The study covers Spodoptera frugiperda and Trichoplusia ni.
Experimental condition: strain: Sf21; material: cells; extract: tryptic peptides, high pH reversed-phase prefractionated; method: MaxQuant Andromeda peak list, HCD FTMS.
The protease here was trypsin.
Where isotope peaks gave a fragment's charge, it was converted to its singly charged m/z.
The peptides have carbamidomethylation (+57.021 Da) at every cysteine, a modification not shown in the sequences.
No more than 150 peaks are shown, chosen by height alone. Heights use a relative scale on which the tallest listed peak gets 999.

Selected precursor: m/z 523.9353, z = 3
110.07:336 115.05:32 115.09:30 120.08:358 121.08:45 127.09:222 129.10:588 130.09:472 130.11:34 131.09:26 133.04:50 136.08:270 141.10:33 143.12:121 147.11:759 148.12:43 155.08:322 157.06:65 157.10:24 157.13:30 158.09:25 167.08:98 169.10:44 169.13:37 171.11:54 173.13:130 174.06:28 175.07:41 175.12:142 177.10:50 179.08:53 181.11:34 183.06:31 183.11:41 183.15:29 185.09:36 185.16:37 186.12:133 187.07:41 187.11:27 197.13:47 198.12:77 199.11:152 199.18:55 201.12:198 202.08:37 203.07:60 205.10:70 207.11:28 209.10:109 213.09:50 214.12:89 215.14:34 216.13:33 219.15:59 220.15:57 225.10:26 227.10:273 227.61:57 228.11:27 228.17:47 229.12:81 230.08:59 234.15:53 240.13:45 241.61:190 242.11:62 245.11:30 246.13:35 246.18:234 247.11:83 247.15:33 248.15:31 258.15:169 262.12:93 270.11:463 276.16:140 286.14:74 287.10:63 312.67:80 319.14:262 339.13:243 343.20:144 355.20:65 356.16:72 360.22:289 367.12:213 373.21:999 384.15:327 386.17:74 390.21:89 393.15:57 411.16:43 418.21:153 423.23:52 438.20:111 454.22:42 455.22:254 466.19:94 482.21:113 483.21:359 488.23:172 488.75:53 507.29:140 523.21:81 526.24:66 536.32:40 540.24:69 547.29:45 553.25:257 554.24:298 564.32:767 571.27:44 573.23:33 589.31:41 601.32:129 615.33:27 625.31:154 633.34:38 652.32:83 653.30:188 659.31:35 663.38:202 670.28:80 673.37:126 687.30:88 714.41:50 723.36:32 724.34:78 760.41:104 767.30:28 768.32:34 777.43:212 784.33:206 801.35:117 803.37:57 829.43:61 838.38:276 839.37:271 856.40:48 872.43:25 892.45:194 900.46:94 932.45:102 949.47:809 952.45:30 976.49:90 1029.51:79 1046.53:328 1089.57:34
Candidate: QYAHAVADLLDPEK
Est. probability: 99%
Alternative assignments: none
Calculated mass: 1568.7835 Da
Mass error: +0.4 ppm
Matched intensity: 36%
Bond coverage: 9 of 13
Residues whose order the peaks leave open: Q1-A5
Fragment ions:
y3 373.21
y1 147.11
y1-H2O 129.10
y1-NH3 130.09
b4-NH3 483.21
immonium H 110.07
b5-NH3 554.24
b8-H2O 838.38
b8-NH3 839.37
immonium Y 136.08
b5-H2O 553.25
b4-H2O++ 241.61
b6-NH3 653.30
y4 488.23
y2-H2O 258.15
y2 276.16
y5 601.32
b4-H2O 482.21
y8 900.46
b6-H2O 652.32
b7-NH3 724.34
b5++ 286.14
y3-H2O 355.20
b4-H2O++ M+1 242.11
y7 829.43
y6 714.41
b8 856.40
b5 571.27
y1 M+1 148.12
y1-H2O M+1 130.11
b7-H2O 723.36
b9-NH3 952.45
y3++ 187.11
y1-NH3 M+1 131.09